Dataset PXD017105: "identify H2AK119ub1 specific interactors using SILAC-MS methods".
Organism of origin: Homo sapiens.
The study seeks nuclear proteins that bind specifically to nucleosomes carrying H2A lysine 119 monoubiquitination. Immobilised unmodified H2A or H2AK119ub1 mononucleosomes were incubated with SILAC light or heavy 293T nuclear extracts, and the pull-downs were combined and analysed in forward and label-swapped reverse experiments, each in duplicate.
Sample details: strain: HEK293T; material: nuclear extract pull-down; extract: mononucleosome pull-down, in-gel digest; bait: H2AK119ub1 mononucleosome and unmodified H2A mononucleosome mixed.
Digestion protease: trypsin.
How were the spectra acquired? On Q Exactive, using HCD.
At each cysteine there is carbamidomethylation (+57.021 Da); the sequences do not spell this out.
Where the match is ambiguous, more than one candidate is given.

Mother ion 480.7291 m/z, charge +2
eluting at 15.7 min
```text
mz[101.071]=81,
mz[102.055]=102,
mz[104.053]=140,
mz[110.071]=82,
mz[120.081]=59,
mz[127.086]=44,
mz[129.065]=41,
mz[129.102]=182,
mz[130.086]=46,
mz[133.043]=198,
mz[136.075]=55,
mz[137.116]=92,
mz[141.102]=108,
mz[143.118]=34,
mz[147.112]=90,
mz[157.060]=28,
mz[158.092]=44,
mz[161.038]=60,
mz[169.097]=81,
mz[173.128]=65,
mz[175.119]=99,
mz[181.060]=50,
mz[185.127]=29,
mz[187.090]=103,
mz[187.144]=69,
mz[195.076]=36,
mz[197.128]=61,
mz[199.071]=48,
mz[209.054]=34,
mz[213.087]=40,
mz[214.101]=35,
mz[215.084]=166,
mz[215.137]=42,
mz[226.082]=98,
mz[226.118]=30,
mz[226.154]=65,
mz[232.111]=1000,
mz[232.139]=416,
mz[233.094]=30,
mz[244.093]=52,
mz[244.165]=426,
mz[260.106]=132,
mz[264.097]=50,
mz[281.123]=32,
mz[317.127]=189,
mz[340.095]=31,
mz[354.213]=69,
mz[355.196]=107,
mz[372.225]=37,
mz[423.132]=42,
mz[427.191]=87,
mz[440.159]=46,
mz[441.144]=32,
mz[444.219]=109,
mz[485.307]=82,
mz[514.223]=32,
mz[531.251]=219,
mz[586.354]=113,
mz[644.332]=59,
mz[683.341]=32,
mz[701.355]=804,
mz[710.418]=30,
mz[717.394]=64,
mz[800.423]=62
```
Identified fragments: y1 175.12, y2 232.14, y4 444.22, y5 531.25, y6 644.33, y7 701.36, y8 800.42, b2 260.11, b3 317.13, y1-NH3 158.09, y4-NH3 427.19, y4-NH3++ 214.10, y5-NH3 514.22, y7-H2O 683.34, a1 133.04, a2 232.11, internal-PD 213.09, internal-GLSP 355.20
Peptide call: CVGLSPDGR
Certainty: 90%
Molecular formula: C38H65N13O14S | Precursor mass error: -6.1 ppm | Matched intensity: 52% | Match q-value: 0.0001